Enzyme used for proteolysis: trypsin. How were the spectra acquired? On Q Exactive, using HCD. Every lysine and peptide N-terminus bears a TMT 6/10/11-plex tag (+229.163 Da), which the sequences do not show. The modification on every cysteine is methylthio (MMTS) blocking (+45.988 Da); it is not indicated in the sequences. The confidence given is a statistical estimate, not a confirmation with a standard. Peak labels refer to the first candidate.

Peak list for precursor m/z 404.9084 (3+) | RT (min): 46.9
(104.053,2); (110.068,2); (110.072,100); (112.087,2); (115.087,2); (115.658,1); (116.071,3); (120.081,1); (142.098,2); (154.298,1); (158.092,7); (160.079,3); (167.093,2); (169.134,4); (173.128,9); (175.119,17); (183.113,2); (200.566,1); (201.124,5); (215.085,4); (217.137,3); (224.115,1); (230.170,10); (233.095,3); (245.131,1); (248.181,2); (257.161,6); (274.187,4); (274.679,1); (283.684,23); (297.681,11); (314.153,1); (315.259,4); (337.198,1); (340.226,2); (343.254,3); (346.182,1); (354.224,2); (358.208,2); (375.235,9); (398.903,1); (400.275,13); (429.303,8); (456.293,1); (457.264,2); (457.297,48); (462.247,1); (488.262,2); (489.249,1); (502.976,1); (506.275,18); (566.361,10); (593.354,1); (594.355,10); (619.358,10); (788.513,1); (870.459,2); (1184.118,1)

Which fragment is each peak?
175.12 [y_1 +R], 274.19 [y_2 +V], 375.24 [y_3 +T], 506.28 [y_4 +M], 619.36 [y_5 +L], 870.46 [y_8 +GGH], 343.25 [b_1 +L], 400.28 [b_2 +G], 457.30 [b_3 +G], 594.36 [b_4 +H], 297.68 [b_4 2+], 354.22 [b_5 2+ +L], 158.09 [y_1-NH3], 257.16 [y_2-NH3], 358.21 [y_3-NH3], 488.26 [y_4-H2O], 489.25 [y_4-NH3], 315.26 [a_1], 429.30 [a_3], 566.36 [a_4], 398.90 [precursor-H2O 3+], 173.13 [int(TV-CO)], 183.11 [int(TV-H2O)], 201.12 [int(TV)], 215.09 [int(MT-H2O)], 217.14 [int(LM-CO)], 233.10 [int(MT)], 245.13 [int(LM)], 104.05 [Imm-M], 110.07 [Imm-H], 112.09 [Imm-R-NH3], 230.17 [whole tag]

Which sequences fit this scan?
LGGHLMTVR
Posterior probability: 99%
Not ruled out: none

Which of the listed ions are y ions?
y1, y2, y3, y4, y5 and y8.

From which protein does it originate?
Thrombomodulin (Thbd, Q8HZ48), residues 57 to 65.